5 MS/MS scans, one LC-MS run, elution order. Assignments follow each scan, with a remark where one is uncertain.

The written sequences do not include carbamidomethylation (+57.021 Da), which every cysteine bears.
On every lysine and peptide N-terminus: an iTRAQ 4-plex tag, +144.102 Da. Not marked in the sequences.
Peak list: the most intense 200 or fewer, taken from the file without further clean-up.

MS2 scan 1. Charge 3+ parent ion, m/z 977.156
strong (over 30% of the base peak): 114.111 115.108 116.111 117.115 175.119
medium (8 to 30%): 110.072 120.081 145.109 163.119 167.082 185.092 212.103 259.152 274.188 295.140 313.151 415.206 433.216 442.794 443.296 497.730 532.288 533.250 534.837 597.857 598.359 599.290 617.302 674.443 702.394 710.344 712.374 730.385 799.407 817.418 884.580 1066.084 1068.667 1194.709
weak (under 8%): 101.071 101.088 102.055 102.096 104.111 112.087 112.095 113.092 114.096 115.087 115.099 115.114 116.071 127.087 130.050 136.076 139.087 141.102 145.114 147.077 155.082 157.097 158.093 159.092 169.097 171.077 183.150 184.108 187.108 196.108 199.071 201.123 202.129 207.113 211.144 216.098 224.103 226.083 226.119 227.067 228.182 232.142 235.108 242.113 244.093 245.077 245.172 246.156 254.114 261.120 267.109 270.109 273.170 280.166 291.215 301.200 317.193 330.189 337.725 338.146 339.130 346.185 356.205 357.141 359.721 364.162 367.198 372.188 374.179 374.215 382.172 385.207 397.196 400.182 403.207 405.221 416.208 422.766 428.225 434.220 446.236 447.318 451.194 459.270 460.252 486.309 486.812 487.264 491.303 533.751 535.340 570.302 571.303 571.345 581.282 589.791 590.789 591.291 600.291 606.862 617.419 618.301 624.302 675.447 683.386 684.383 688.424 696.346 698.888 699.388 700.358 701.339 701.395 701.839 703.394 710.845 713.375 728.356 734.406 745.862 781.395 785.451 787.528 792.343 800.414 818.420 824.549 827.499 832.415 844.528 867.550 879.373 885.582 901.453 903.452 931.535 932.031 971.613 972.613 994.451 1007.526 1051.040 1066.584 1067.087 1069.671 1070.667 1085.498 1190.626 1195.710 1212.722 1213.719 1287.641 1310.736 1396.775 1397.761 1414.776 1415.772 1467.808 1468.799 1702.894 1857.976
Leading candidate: NSSPSISPNTSFASDGS(ph)PSPLGGIKR isolated at M+1
Confidence in the match: 80%
Not ruled out: NSSPSISPNTSFAS(ph)DGSPSPLGGIKR isolated at M+1 10%
Peak assignments, assuming the first: 112.087 [imm(R-NH3)], 114.111 [reporter], 115.108 [reporter], 115.114 [reporter], 116.111 [reporter], 117.115 [reporter], 120.081 [imm(F)], 145.109 [tag ion], 157.097 [internal SP-CO], 158.093 [y1-NH3], 167.082 [internal SP-H2O], 175.119 [y1], 183.150 [internal PL-CO], 184.108 [internal PN-CO], 185.092 [internal SP], 201.123 [internal SI], 207.113 [internal SF-CO], 211.144 [internal PL], 212.103 [internal PN], 216.098 [internal NT], 235.108 [internal SF], 259.152 [b1], 295.140 [internal PNT-H2O], 313.151 [internal PNT], 337.725 [y5++], 346.185 [b2], 385.207 [internal SPSI], 400.182 [internal SPNT], 405.221 [a3], 415.206 [b3-H2O], 416.208 [b3-H2O iso1], 433.216 [b3], 434.220 [b3 iso1], 442.794 [y7++], 443.296 [y7++ iso1], 447.318 [y2], 486.309 [y8++], 486.812 [y8++ iso1], 534.837 [y9++], 535.340 [y9++ iso1], 597.857 [y11-H3PO4++], 598.359 [y11-H3PO4++ iso1], 599.290 [b5-H2O], 600.291 [b5-H2O iso1], 617.302 [b5], 617.419 [y4], 618.301 [b5 iso1], 674.443 [y5], 675.447 [y5 iso1], 698.888 [y13-H3PO4++], 699.388 [y13-H3PO4++ iso1], 702.394 [a6], 703.394 [a6 iso1], 712.374 [b6-H2O], 713.375 [b6-H2O iso1], 730.385 [b6], 734.406 [y14-H3PO4++], 787.528 [y6], 799.407 [b7-H2O], 800.414 [b7-H2O iso1], 817.418 [b7], 818.420 [b7 iso1], 867.550 [y7-NH3], 884.580 [y7], 885.582 [y7 iso1], 971.613 [y8], 972.613 [y8 iso1], 1007.526 [y19-H3PO4++], 1051.040 [y20-H3PO4++], 1068.667 [y9], 1069.671 [y9 iso1], 1070.667 [y9 iso2], 1194.709 [y11-H3PO4], 1195.710 [y11-H3PO4 iso1], 1396.775 [y13-H3PO4], 1467.808 [y14-H3PO4]

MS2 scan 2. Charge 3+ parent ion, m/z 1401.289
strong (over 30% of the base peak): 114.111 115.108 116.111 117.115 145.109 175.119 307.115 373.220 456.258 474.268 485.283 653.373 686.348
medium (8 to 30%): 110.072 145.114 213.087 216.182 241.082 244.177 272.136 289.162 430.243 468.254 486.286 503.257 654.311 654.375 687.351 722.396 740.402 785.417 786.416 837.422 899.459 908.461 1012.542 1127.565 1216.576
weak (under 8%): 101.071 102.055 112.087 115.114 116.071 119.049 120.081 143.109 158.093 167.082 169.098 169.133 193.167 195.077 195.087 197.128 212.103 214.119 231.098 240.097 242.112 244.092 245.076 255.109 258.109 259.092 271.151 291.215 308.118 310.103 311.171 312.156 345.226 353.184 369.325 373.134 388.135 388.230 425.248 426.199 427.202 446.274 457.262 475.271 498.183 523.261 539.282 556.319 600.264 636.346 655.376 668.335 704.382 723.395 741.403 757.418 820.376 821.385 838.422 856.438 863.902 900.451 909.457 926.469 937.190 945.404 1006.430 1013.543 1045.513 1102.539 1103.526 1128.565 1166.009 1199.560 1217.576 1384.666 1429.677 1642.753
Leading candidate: VETPDVNLDQEEEIQMETDEGQGGVNGHADS(ph)PAPVNR isolated at M+1
Confidence in the match: 99%
Modifications: phosphorylation on S31
Order not fixed by the main ion series: P4-D5, Q10-E11, I14-H28, A29-D30
Peak assignments: 101.071 [imm(Q)], 102.055 [imm(E)], 110.072 [imm(H)], 112.087 [imm(R-NH3)], 114.111 [reporter], 115.108 [reporter], 115.114 [reporter], 116.111 [reporter], 117.115 [reporter], 145.109 [tag ion], 158.093 [y1-NH3], 169.098 [internal PA], 169.133 [internal PV-CO], 175.119 [y1], 195.087 [internal GH], 197.128 [internal PV], 213.087 [internal PD], 214.119 [internal VN], 216.182 [a1], 231.098 [internal ET], 240.097 [internal QE-H2O], 241.082 [internal EE-H2O], 244.092 [internal DQ], 244.177 [b1], 245.076 [internal DE], 258.109 [internal QE], 259.092 [internal EE], 271.151 [y2-H2O], 272.136 [y2-NH3], 289.162 [y2], 311.171 [internal PVN], 312.156 [internal PDV], 345.226 [a2], 373.134 [internal DQE], 373.220 [b2], 388.135 [internal EEE], 388.230 [y3], 426.199 [internal PDVN], 427.202 [internal PDVN iso1], 446.274 [a3], 456.258 [b3-H2O], 457.262 [b3-H2O iso1], 468.254 [y4-NH3], 474.268 [b3], 475.271 [b3 iso1], 485.283 [y4], 486.286 [y4 iso1], 523.261 [y10-H3PO4++], 539.282 [internal PDVNL], 556.319 [y5], 636.346 [y6-NH3], 653.373 [y6], 654.311 [internal PDVNLD], 654.375 [y6 iso1], 655.376 [y6 iso2], 668.335 [b5-H2O], 686.348 [b5], 687.351 [b5 iso1], 722.396 [y7-H3PO4], 723.395 [y7-H3PO4 iso1], 757.418 [a6], 785.417 [b6], 786.416 [b6 iso1], 820.376 [y7], 821.385 [y7 iso1], 837.422 [y8-H3PO4], 838.422 [y8-H3PO4 iso1], 899.459 [b7], 908.461 [y9-H3PO4], 909.457 [y9-H3PO4 iso1], 1006.430 [y9], 1012.542 [b8], 1013.543 [b8 iso1], 1045.513 [y10-H3PO4], 1102.539 [y11-H3PO4], 1127.565 [b9], 1128.565 [b9 iso1], 1216.576 [y12-H3PO4], 1217.576 [y12-H3PO4 iso1], 1384.666 [b11], 1642.753 [b13]

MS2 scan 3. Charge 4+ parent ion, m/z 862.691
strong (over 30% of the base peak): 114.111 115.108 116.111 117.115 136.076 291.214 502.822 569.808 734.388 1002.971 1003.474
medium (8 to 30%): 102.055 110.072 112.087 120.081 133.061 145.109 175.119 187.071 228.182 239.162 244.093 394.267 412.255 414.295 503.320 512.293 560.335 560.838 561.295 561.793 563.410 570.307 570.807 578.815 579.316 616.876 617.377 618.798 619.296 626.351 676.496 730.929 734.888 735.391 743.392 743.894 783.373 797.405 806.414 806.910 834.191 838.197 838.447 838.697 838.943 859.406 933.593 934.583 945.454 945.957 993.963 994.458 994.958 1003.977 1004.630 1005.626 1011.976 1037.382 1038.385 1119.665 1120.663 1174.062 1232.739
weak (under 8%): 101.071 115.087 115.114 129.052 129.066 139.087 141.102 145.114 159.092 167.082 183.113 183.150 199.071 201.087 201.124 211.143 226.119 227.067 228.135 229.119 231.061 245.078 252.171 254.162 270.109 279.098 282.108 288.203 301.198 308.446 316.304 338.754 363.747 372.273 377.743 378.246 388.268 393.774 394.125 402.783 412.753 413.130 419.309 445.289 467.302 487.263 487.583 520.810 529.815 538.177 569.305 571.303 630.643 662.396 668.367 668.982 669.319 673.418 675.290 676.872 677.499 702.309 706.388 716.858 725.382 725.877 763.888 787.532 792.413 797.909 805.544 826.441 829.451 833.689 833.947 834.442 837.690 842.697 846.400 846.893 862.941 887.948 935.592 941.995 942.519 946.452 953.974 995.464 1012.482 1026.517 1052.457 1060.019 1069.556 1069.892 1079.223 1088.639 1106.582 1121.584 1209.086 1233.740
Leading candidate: LRPSRS(ph)AEDLTDGSYDDILNAEQLKK isolated at M+1
Confidence in the match: 60%
Not ruled out: LRPSRSAEDLT(ph)DGSYDDILN(deam)AEQLKK 30%; LRPS(ph)RSAEDLTDGSYDDILNAEQLKK isolated at M+1 5%
Peak assignments, assuming the first: 101.071 [imm(Q)], 102.055 [imm(E)], 112.087 [imm(R-NH3)], 114.111 [reporter], 115.108 [reporter], 115.114 [reporter], 116.111 [reporter], 117.115 [reporter], 136.076 [imm(Y)], 145.109 [tag ion], 201.087 [internal AE], 201.124 [internal DL-CO], 227.067 [internal ED-H2O], 228.135 [internal LN], 229.119 [internal DL], 231.061 [internal DD], 245.078 [internal ED], 254.162 [internal RP], 279.098 [internal YD], 291.214 [y1], 338.754 [y3++], 377.743 [b5++], 378.246 [b5++ iso1], 394.125 [internal YDD], 394.267 [y4-NH3++], 402.783 [y4++], 412.255 [b6-H3PO4++], 412.753 [b6-H3PO4++ iso1], 414.295 [b2], 467.302 [y5++], 502.822 [y6++], 503.320 [y6++ iso1], 512.293 [b8-H3PO4++], 563.410 [y2], 569.808 [b9-H3PO4++], 570.307 [b9-H3PO4++ iso1], 570.807 [b9-H3PO4++ iso2], 618.798 [b9++], 619.296 [b9++ iso1], 626.351 [b10-H3PO4++], 676.496 [y3], 676.872 [b11-H3PO4++], 677.499 [y3 iso1], 716.858 [b11-H2O++], 734.388 [b12-H3PO4++], 734.888 [b12-H3PO4++ iso1], 735.391 [b12-H3PO4++ iso2], 783.373 [b12++], 787.532 [y4-NH3], 806.414 [b14-H3PO4++], 806.910 [b14-H3PO4++ iso1], 846.400 [b14-H2O++], 887.948 [b15-H3PO4++], 933.593 [y5], 945.454 [b16-H3PO4++], 945.957 [b16-H3PO4++ iso1], 946.452 [b16-H3PO4++ iso2], 1002.971 [b17-H3PO4++], 1003.474 [b17-H3PO4++ iso1], 1003.977 [b17-H3PO4++ iso2], 1004.630 [y6], 1005.626 [y6 iso1]

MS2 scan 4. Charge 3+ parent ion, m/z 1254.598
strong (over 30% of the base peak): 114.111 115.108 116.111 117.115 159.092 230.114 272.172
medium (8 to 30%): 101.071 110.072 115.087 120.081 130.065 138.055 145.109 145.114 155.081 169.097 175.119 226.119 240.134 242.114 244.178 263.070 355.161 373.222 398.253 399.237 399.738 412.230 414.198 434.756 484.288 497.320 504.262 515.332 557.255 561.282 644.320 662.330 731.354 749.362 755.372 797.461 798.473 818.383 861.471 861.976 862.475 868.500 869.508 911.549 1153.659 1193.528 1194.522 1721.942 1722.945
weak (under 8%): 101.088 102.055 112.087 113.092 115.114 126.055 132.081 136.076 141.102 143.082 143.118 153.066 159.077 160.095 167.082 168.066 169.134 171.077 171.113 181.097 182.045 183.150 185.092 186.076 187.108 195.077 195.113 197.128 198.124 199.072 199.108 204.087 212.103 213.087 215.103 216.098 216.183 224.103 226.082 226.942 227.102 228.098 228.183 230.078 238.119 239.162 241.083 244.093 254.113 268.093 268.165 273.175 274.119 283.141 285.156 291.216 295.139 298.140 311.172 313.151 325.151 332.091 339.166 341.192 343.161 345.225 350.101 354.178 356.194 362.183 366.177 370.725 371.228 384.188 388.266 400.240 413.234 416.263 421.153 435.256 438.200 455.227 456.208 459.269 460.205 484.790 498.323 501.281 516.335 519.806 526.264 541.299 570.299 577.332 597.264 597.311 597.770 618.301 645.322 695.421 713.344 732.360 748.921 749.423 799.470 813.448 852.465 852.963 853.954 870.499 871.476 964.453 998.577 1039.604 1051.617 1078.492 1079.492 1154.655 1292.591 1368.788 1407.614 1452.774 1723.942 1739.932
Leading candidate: VEMGTSSQNDVDM(ox)SWIPQETLNQINKAS(ph)PR isolated at M+2
Confidence in the match: 99%
Modifications: oxidation on M13 and phosphorylation on S28
Order not fixed by the main ion series: S7-Q8, M13-S28
Peak assignments: 101.071 [imm(Q)], 102.055 [imm(E)], 112.087 [imm(R-NH3)], 114.111 [reporter], 115.108 [reporter], 115.114 [reporter], 116.111 [reporter], 117.115 [reporter], 145.109 [tag ion], 159.092 [imm(W)], 160.095 [imm(W) iso1], 175.119 [y1], 216.183 [a1], 244.178 [b1], 272.172 [y2], 273.175 [y2 iso1], 332.091 [internal DM(ox)S-H2O], 341.192 [y3-H3PO4], 345.225 [a2], 350.101 [internal DM(ox)S], 355.161 [internal PQE], 356.194 [internal LNQ], 373.222 [b2], 412.230 [y4-H3PO4], 413.234 [y4-H3PO4 iso1], 421.153 [internal M(ox)SW], 456.208 [internal PQET], 504.262 [b3], 561.282 [b4], 577.332 [y9-H3PO4++], 644.320 [b5-H2O], 645.322 [b5-H2O iso1], 662.330 [b5], 731.354 [b6-H2O], 732.360 [b6-H2O iso1], 748.921 [y12-H3PO4++], 749.362 [b6], 749.423 [y12-H3PO4++ iso1], 798.473 [y6-H3PO4], 799.470 [y6-H3PO4 iso1], 818.383 [b7-H2O], 861.471 [y14-H3PO4++], 861.976 [y14-H3PO4++ iso1], 862.475 [y14-H3PO4++ iso2], 911.549 [y7-H3PO4], 964.453 [b8], 1039.604 [y8-H3PO4], 1078.492 [b9], 1079.492 [b9 iso1], 1153.659 [y9-H3PO4], 1154.655 [y9-H3PO4 iso1], 1193.528 [b10], 1194.522 [b10 iso1], 1292.591 [b11], 1407.614 [b12], 1721.942 [y14-H3PO4], 1722.945 [y14-H3PO4 iso1], 1723.942 [y14-H3PO4 iso2]

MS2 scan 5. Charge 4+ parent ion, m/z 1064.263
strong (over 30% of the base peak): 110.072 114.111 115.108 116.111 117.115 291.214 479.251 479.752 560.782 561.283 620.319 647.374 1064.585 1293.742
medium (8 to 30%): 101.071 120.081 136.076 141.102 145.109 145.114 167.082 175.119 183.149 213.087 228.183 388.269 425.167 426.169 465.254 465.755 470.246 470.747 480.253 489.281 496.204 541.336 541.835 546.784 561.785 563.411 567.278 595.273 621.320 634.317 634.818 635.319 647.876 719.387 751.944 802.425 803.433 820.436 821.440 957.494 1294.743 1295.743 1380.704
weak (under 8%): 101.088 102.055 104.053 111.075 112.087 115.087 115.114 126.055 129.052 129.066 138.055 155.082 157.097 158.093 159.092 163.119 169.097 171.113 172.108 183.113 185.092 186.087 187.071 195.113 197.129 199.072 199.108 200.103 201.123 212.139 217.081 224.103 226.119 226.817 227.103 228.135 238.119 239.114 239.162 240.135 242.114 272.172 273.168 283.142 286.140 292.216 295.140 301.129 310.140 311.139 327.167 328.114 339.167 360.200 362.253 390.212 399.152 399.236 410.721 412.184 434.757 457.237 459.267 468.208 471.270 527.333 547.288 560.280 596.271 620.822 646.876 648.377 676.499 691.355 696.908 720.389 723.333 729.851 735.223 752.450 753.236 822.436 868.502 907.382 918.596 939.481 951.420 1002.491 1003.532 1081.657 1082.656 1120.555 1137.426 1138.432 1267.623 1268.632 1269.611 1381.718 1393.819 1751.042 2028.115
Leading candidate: GTSVMVTHYFLPPDDAVQS(ph)DDDSGTVPDYNQLKK isolated at M+2
Confidence in the match: 40%
Not ruled out: GTSVMVTHYFLPPDDAVQSDDDS(ph)GTVPDYNQLKK isolated at M+2 35%; GTSVMVTHYFLPPDDAVQSDDDSGT(ph)VPDYNQLKK isolated at M+2 10%
Peak assignments, assuming the first: 101.071 [imm(Q)], 104.053 [imm(M)], 110.072 [imm(H)], 111.075 [imm(H) iso1], 114.111 [reporter], 115.108 [reporter], 115.114 [reporter], 116.111 [reporter], 117.115 [reporter], 120.081 [imm(F)], 136.076 [imm(Y)], 145.109 [tag ion], 171.113 [internal AV], 183.113 [internal VT-H2O], 185.092 [internal PD-CO], 187.071 [internal DA], 195.113 [internal PP], 197.129 [internal VP], 201.123 [internal VT], 213.087 [internal PD], 228.135 [internal VQ], 239.114 [internal TH], 283.142 [internal YF-CO], 286.140 [internal DAV], 291.214 [y1], 292.216 [y1 iso1], 301.129 [internal HY], 310.140 [internal PPD], 311.139 [internal YF], 328.114 [internal PDD], 390.212 [b3], 399.152 [internal PDDA], 425.167 [internal PPDD], 426.169 [internal PPDD iso1], 470.246 [b8-H2O++], 470.747 [b8-H2O++ iso1], 471.270 [b4-H2O], 479.251 [b8++], 479.752 [b8++ iso1], 480.253 [b8++ iso2], 489.281 [b4], 496.204 [internal PPDDA], 541.336 [y6++], 541.835 [y6++ iso1], 560.782 [b9++], 561.283 [internal HYFL], 563.411 [y2], 595.273 [internal PPDDAV], 596.271 [internal PPDDAV iso1], 620.319 [b5], 621.320 [b5 iso1], 634.317 [b10++], 634.818 [b10++ iso1], 635.319 [b10++ iso2], 647.374 [y8++], 647.876 [y8++ iso1], 648.377 [y8++ iso2], 676.499 [y3], 696.908 [y9++], 719.387 [b6], 720.389 [b6 iso1], 802.425 [b7-H2O], 803.433 [b7-H2O iso1], 820.436 [b7], 821.440 [b7 iso1], 822.436 [b7 iso2], 918.596 [y5], 939.481 [b8-H2O], 957.494 [b8], 1081.657 [y6], 1082.656 [y6 iso1], 1120.555 [b9], 1267.623 [b10], 1268.632 [b10 iso1], 1293.742 [y8], 1294.743 [y8 iso1], 1295.743 [y8 iso2], 1380.704 [b11], 1381.718 [b11 iso1]

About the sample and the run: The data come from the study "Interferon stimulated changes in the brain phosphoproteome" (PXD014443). The sample analysed here came from Mus musculus. The sample: material: primary astrocytes; extract: singly phosphorylated peptides; fraction: 2. Digestion: trypsin. Analysis was carried out on Q Exactive.